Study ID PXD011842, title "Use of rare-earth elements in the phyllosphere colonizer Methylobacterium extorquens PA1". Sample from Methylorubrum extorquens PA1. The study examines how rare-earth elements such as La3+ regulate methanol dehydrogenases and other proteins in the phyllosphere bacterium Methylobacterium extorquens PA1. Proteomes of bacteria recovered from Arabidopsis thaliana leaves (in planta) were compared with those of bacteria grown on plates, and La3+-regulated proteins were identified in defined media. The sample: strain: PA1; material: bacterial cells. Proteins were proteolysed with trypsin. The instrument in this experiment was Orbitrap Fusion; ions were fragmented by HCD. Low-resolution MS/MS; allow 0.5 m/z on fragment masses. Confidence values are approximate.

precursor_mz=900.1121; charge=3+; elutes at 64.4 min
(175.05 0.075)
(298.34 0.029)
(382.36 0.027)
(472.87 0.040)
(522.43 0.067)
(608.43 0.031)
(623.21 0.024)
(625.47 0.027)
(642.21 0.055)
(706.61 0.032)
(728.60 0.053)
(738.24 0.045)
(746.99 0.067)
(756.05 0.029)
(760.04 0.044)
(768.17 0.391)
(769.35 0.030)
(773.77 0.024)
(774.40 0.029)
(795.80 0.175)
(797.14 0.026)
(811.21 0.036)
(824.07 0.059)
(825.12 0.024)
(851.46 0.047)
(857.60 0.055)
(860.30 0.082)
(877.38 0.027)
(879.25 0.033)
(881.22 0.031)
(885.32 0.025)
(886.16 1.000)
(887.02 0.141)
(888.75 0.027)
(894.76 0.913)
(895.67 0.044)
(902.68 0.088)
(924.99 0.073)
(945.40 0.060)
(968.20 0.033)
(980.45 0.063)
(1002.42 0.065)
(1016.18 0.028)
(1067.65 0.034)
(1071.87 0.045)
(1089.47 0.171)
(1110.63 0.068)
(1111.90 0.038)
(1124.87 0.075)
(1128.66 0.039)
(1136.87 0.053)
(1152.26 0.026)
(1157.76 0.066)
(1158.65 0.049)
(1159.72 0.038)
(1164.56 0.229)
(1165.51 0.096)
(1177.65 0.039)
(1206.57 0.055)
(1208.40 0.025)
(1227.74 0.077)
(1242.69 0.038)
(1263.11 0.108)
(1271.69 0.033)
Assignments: none made
Proposed peptides: not identified
Observed mass: 2697.314 Da